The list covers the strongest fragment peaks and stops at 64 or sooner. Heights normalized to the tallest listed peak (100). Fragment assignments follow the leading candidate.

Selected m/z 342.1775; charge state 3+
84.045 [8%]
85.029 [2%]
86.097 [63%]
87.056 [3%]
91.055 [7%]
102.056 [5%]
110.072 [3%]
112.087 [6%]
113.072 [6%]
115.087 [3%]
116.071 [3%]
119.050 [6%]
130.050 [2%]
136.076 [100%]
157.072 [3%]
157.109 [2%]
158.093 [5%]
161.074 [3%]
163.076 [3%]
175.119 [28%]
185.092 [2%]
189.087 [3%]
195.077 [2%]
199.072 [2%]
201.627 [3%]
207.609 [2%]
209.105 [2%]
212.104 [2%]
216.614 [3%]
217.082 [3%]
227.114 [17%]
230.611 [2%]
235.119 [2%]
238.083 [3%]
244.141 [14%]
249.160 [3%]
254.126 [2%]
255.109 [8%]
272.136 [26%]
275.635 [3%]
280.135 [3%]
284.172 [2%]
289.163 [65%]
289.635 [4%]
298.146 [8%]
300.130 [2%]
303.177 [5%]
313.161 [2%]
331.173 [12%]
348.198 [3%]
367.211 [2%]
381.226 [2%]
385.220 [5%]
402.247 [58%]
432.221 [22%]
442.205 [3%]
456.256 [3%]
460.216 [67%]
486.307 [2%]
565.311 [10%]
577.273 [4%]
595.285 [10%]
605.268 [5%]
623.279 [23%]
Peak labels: 84.045: Imm-E-18, 86.097: Imm-L/I, 87.056: Imm-N, 102.056: Imm-E, 112.087: Imm-R-17, 136.076: Imm-Y, 157.109: y1-18, 158.093: y1-17, 175.119: y1, 189.087: int. SE-28, 199.072: int. SE-18, 201.627: y3^2, 217.082: int. SE, 227.114: b2-17, 230.611: b4^2, 244.141: b2, 272.136: y2-17, 289.163: y2, 303.177: a3, 313.161: b3-18, 331.173: b3, 385.220: y3-17, 402.247: y3, 432.221: a4, 442.205: b4-18, 460.216: b4, 565.311: y4, 595.285: a5, 605.268: b5-18, 623.279: b5
Candidate: SRSEYLNR
Probability correct: 99%
Modifications: none
Precursor mass error: +0.9 ppm
Explained intensity: 84%
Backbone bonds with an ion: 6 of 7
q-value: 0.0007
From protein: 28S rRNA (cytosine(4447)-C(5))-methyltransferase (NOP2, P46087)
Protein positions: 262-269
Protein's organism: Homo sapiens
Observed mass: 1023.511 Da

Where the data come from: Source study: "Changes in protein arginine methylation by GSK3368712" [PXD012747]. This one is from Homo sapiens. Proteolytic enzyme: trypsin. Fragment ions were generated by HCD.